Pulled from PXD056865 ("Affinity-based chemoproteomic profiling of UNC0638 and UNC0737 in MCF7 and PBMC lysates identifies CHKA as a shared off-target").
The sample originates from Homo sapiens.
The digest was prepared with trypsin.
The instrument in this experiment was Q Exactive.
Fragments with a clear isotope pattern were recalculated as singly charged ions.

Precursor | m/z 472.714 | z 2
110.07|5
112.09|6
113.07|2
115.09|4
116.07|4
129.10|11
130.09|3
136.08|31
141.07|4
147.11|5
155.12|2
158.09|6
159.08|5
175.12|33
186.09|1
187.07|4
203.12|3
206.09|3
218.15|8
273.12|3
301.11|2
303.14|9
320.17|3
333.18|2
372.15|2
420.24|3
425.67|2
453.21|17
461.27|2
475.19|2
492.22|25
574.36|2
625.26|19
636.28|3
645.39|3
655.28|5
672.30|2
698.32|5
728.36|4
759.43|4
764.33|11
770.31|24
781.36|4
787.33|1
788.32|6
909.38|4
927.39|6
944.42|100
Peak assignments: y1 175.12, y3 453.21, y5 625.26, y6 781.36, b2 320.17, b4 492.22, b5 655.28, b6 770.31, y1-NH3 158.09, y2-NH3 273.12, y6-NH3 764.33, b2-NH3 303.14, b4-NH3 475.19, precursor 944.42, Imm-R-NH3 112.09, Imm-Y 136.08
ID: YRGDYDR [almost certain]
Monoisotopic mass: 943.4148 Da
Matched intensity: 72%
Bonds covered: 5 of 6
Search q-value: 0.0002
Protein: Heterogeneous nuclear ribonucleoprotein U-like protein 2 (HNRNPUL2, Q1KMD3)
Protein positions: 694-700
Organism: Homo sapiens
Precursor neutral mass: 943.413 Da